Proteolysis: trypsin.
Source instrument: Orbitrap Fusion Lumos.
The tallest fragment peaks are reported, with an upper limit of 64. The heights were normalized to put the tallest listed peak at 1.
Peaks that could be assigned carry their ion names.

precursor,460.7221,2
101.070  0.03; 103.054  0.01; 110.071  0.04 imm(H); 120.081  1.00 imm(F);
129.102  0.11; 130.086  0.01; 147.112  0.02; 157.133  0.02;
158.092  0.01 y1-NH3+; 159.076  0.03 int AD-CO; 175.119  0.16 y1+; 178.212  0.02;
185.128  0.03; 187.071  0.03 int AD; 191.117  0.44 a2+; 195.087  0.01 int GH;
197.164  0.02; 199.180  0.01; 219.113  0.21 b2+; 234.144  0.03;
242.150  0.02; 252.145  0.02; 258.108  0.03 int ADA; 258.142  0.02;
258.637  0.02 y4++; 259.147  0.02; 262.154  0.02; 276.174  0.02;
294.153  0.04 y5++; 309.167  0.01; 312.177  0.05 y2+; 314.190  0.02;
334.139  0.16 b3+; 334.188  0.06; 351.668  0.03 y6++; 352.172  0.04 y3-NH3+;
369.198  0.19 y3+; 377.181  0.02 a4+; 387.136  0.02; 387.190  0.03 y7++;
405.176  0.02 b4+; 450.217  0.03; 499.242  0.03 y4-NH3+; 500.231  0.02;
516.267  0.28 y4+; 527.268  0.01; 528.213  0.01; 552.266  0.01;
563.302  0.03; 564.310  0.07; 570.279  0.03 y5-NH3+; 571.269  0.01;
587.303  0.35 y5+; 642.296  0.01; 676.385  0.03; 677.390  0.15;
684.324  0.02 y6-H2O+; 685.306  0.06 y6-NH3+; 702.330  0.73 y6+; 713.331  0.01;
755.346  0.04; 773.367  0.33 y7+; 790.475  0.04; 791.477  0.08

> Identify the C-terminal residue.
Arginine [R].

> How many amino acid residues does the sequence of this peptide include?
The peptide has 8 residues.

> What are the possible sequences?
FADAFGHR
Assignment confidence: 99%

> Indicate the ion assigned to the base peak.
m/z 120.081 is imm(F): the immonium ion of phenylalanine.